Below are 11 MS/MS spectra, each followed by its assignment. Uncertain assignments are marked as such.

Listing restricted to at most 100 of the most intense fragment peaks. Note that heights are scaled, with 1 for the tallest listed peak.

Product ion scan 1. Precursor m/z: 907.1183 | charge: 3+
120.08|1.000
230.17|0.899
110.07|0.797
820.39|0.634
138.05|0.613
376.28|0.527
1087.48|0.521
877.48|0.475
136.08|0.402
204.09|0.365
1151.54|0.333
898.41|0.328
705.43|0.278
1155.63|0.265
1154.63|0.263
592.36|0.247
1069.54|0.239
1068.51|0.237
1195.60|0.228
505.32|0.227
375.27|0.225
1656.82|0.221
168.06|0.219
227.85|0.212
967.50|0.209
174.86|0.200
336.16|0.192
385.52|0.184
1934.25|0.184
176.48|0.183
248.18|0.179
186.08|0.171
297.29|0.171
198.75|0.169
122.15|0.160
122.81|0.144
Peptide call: unassigned

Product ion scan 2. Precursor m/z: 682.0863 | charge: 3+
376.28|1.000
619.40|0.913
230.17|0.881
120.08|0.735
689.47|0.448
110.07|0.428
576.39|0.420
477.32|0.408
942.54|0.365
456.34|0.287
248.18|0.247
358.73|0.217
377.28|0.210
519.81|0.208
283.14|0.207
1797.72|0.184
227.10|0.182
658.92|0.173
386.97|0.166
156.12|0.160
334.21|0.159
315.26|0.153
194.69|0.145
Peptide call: [TMT6plex]-IIYPPEAQTIIVTK[TMT6plex] - 99%
Modified residues: a TMT 6/10/11-plex tag on the N-terminus and a TMT 6/10/11-plex tag on K14
Calculated monoisotopic mass: 2043.2386 Da
Peak annotations: 227.10 = internal PE, 230.17 = whole tag, 315.26 = a1, 376.28 = y1, 456.34 = b2, 477.32 = y2, 576.39 = y3, 619.40 = b3, 689.47 = y4, 942.54 = b6

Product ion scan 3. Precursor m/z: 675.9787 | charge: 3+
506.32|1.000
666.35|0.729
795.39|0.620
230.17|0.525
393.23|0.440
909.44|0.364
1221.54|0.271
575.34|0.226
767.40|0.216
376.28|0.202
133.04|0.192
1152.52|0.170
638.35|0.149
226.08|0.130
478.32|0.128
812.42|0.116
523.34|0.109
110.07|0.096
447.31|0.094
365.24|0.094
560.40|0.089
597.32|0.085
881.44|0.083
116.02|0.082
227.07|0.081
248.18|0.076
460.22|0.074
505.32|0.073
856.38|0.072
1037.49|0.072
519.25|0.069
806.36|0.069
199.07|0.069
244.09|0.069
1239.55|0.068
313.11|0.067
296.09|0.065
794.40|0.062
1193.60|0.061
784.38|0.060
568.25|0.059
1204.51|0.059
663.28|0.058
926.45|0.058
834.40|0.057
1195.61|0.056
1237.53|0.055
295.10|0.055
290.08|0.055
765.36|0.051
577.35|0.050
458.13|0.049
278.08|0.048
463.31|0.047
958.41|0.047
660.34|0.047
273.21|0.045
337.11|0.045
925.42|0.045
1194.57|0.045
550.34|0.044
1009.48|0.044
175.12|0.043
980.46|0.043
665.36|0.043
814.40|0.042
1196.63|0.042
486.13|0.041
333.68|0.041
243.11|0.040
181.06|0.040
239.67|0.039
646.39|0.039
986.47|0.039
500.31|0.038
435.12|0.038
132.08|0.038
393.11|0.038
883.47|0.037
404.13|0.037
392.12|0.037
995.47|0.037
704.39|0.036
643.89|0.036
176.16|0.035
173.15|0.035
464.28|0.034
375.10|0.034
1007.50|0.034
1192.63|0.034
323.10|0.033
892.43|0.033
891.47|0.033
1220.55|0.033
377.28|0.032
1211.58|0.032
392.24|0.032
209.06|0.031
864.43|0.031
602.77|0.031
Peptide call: unknown

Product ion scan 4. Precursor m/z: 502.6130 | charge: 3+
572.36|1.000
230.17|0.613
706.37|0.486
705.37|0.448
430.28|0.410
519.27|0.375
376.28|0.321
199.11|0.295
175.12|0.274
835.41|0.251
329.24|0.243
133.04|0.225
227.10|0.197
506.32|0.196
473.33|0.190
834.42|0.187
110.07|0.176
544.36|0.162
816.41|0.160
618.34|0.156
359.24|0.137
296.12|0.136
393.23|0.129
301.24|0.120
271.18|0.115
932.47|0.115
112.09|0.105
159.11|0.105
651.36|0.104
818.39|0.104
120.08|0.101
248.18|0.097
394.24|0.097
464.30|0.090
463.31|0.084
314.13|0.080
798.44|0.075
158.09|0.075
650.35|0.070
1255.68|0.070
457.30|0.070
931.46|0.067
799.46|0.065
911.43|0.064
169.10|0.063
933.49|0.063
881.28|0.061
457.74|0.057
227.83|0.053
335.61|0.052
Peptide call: not identified

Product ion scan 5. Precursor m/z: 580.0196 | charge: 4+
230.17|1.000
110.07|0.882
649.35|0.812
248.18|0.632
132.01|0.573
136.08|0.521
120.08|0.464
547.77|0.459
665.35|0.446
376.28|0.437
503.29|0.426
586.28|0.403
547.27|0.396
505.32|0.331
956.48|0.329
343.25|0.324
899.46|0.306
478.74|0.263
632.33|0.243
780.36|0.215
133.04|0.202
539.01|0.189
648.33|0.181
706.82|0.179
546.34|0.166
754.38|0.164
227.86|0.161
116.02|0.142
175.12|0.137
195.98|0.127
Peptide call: unidentified

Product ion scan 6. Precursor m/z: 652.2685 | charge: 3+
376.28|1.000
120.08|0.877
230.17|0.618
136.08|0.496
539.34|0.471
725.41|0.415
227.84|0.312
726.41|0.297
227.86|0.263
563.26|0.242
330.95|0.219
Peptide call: unidentified

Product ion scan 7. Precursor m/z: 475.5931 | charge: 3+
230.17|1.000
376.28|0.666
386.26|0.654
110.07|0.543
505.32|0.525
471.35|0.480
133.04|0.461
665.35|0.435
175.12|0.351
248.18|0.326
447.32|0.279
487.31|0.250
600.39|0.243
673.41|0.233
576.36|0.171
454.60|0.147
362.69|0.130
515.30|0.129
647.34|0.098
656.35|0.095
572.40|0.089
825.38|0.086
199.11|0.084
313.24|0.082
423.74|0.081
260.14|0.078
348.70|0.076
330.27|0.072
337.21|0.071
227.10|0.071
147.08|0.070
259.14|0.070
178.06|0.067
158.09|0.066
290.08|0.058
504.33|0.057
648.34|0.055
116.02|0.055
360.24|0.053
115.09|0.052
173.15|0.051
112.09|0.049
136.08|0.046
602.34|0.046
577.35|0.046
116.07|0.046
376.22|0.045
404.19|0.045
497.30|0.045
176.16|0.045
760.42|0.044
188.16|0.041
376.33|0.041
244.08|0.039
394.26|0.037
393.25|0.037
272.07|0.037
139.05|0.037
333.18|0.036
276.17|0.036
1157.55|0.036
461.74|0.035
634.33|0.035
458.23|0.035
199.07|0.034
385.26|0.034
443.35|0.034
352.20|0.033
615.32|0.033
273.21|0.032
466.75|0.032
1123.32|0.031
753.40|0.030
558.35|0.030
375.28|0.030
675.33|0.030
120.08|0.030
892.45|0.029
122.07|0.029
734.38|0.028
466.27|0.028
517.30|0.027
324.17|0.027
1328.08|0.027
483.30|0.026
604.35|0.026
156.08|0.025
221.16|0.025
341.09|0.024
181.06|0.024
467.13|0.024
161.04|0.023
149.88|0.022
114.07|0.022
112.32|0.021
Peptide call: unknown

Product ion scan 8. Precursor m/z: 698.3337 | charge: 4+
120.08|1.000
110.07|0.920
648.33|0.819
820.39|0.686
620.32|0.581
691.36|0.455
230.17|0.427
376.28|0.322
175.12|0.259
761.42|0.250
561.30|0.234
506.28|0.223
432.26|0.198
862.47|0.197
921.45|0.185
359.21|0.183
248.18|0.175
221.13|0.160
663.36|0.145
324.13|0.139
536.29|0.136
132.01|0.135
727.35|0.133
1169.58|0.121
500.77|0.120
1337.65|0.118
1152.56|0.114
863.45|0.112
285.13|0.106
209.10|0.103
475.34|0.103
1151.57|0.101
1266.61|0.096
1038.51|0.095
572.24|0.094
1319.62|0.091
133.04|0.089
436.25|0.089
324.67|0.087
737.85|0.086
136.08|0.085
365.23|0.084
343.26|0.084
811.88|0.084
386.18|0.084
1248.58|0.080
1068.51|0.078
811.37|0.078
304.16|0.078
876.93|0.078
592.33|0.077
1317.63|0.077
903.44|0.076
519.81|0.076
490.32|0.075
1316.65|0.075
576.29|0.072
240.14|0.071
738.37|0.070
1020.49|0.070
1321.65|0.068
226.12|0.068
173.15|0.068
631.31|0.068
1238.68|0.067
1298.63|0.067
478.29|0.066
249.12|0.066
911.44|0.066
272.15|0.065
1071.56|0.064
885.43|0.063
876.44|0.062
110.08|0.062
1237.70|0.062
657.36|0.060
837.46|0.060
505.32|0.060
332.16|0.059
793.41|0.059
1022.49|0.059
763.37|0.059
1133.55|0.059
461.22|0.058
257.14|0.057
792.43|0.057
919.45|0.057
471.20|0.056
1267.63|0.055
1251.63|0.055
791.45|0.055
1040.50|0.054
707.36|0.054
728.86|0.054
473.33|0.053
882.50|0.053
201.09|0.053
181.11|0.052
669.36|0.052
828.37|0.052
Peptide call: unknown

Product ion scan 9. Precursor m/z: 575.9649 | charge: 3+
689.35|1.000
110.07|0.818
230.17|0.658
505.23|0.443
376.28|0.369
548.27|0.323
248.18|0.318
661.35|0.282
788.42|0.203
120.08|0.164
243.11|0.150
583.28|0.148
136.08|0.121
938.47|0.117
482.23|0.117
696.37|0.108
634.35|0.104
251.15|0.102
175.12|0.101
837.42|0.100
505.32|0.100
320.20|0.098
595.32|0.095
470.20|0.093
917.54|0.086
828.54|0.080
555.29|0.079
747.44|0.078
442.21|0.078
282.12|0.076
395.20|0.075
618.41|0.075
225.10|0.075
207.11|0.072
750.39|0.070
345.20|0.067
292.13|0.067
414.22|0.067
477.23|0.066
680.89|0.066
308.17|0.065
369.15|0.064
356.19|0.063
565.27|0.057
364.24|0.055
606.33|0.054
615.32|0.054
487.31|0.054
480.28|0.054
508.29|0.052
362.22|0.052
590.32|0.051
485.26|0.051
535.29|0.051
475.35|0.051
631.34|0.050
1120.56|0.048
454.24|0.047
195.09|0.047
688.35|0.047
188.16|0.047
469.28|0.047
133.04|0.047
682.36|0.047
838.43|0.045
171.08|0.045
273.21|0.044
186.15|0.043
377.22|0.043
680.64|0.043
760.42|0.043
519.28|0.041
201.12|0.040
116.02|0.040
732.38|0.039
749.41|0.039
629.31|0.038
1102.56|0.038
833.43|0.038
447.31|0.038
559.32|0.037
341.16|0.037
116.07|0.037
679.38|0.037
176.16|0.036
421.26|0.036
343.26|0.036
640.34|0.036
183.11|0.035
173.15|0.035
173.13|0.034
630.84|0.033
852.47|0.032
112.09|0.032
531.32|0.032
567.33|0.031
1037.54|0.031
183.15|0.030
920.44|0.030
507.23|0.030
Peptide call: none found

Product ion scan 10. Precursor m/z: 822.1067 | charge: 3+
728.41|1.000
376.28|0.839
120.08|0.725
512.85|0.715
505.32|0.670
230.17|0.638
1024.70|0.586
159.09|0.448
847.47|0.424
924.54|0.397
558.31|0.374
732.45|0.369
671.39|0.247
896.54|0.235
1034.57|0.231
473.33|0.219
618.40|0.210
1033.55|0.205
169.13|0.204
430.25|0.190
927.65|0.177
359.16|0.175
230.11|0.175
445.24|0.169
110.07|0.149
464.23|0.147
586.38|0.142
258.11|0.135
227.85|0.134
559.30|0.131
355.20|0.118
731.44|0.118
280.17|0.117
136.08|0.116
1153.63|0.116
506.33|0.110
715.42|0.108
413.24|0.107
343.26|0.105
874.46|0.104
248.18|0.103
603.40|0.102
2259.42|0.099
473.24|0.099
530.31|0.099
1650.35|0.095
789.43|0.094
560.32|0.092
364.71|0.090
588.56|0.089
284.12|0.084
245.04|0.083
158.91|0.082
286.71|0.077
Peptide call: no confident match

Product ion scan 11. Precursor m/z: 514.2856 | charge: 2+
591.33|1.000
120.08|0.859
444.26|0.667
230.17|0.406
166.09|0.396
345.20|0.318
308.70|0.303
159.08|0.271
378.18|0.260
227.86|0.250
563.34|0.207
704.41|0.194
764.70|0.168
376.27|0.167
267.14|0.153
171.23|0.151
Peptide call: no reliable match

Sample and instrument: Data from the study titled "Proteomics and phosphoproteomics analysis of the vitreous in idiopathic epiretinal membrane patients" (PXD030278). Source organism: Homo sapiens. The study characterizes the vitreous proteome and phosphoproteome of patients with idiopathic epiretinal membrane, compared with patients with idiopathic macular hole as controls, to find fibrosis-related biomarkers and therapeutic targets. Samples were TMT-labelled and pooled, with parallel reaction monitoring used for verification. Recorded for this sample: material: vitreous humor. Cleaved with trypsin. Instrument: Orbitrap Exploris 480, HCD.